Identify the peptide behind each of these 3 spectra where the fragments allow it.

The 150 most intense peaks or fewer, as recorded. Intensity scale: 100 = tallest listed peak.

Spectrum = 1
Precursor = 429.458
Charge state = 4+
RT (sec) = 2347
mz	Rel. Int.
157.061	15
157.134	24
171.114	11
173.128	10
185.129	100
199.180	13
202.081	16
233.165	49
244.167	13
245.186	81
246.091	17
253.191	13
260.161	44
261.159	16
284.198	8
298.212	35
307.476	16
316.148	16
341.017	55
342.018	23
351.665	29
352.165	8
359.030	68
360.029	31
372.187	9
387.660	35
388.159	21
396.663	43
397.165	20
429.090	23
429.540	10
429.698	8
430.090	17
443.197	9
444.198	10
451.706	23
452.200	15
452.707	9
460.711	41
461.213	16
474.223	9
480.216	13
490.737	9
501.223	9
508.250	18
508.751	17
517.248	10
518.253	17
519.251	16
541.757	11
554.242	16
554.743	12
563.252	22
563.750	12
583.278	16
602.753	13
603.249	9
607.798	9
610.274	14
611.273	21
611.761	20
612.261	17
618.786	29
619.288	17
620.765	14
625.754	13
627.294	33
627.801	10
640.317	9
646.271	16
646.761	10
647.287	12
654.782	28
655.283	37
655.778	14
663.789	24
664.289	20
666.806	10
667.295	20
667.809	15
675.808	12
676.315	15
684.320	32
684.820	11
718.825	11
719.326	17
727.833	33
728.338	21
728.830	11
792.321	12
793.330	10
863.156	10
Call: no confident match

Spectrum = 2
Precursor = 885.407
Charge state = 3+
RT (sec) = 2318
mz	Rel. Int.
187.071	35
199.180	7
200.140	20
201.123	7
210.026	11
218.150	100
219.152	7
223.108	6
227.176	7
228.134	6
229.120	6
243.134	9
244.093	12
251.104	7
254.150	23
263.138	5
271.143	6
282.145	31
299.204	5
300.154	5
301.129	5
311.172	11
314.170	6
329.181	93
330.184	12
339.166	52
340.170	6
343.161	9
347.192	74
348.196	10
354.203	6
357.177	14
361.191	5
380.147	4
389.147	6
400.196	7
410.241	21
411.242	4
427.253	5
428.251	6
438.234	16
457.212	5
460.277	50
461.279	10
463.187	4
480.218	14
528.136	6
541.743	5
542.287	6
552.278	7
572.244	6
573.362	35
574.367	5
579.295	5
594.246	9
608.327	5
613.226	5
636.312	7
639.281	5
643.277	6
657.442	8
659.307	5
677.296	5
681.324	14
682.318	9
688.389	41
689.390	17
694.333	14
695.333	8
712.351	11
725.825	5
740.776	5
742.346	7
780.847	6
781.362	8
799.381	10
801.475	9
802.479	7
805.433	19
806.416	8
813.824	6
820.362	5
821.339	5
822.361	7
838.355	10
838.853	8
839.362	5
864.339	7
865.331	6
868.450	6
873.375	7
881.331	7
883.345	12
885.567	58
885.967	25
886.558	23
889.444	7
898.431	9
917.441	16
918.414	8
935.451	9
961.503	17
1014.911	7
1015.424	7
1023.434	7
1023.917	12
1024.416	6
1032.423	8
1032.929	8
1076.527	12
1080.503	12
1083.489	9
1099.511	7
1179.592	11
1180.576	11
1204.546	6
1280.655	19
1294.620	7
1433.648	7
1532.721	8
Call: EGLGVNEVHYVDNQDC(+57.02)IDLIEAK, carrying an aluminium ion in place of three protons (+23.958 Da) at an undetermined site - fairly confident
Labelled peaks: 218.150 [y2], 329.181 [y3-H2O], 347.192 [y3], 339.166 [b4-H2O], 460.277 [y4], 688.389 [y6], 187.071 [b2], 573.362 [y5], 282.145 [b3-H2O], 200.140 [y2-H2O], 961.503 [y8], 689.390 [y6 iso1], 438.234 [b5-H2O], 357.177 [b4], 480.218 [b9 2+], 244.093 [internal QD], 1076.527 [y9], 330.184 [y3-H2O iso1], 838.355 [b15-H2O 2+], 461.279 [y4 iso1], 348.196 [y3 iso1], 801.475 [y7], 243.134 [internal IE], 1032.929 [b18-H2O 2+ iso1], 1032.423 [b18-H2O 2+], 1532.721 [y13], 838.853 [b15-H2O 2+ iso1], 552.278 [b6-H2O], 1433.648 [y12], 219.152 [y2 iso1], 227.176 [internal LI], 199.180 [internal LI-CO], 822.361 [b8], 400.196 [internal VHY], 201.123 [y2-NH3], 802.479 [y7 iso1], 1204.546 [b11-NH3], 228.134 [internal GLG], 340.170 [b4-H2O iso1], 229.120 [internal ID], 780.847 [b14-H2O 2+], 271.143 [internal GVN], 389.147 [internal DC(+57.02)I], 314.170 [internal IEA], 574.367 [y5 iso1], 300.154 [b3], 301.129 [internal HY], 263.138 [internal YV], 725.825 [b13 2+], 427.253 [internal LIEA]

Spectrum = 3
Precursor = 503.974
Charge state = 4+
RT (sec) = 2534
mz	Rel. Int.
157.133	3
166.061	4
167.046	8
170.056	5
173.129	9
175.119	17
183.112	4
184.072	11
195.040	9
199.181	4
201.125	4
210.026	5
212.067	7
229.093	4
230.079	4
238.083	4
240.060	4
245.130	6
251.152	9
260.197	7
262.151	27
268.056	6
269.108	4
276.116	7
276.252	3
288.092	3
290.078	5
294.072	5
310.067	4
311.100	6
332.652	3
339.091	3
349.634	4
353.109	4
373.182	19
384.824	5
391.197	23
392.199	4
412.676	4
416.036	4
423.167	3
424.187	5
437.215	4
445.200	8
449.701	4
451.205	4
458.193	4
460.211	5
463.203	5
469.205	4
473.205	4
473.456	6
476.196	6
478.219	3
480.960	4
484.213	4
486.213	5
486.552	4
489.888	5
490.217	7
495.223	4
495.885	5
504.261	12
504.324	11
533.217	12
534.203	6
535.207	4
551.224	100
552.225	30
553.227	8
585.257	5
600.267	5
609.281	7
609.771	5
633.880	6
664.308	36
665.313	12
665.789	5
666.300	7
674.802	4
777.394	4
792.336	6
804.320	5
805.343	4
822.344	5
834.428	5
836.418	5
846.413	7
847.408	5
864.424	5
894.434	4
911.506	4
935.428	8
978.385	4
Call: NNDALHMSLESLIC(+57.02)ESR with an aluminium ion in place of three protons (+23.958 Da); the site is not settled - fairly confident
Labelled peaks: 551.224 [y4], 664.308 [y5], 552.225 [y4 iso1], 262.151 [y2], 391.197 [y3], 373.182 [y3-H2O], 175.119 [y1], 665.313 [y5 iso1], 533.217 [y4-H2O], 173.129 [internal SL-CO], 251.152 [internal LH], 553.227 [y4 iso2], 490.217 [b9-NH3 2+], 846.413 [y7-H2O], 276.116 [y4 2+], 212.067 [b2-NH3], 534.203 [y4-NH3], 665.789 [y11-H2O 2+], 600.267 [y10-H2O 2+], 290.078 [internal C(+57.02)E], 864.424 [y7], 495.885 [y12 3+], 269.108 [internal HM], 777.394 [y6], 437.215 [internal DALH], 230.079 [internal ND], 201.125 [internal SL], 392.199 [y3 iso1], 229.093 [b2], 183.112 [internal SL-H2O]

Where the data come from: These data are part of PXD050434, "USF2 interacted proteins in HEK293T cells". The sample was sourced from Homo sapiens. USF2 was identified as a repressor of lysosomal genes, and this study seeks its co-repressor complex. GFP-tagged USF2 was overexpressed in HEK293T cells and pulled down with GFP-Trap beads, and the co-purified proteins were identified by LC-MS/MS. Recorded for this sample: strain: HEK293T; material: cells; genotype: overexpression of GFP-USF2; treatment: GFP-Trap pull-down (bait GFP-USF2); extract: GFP-Trap eluate. Digest: trypsin. Run on Orbitrap Exploris 240, fragmented with HCD.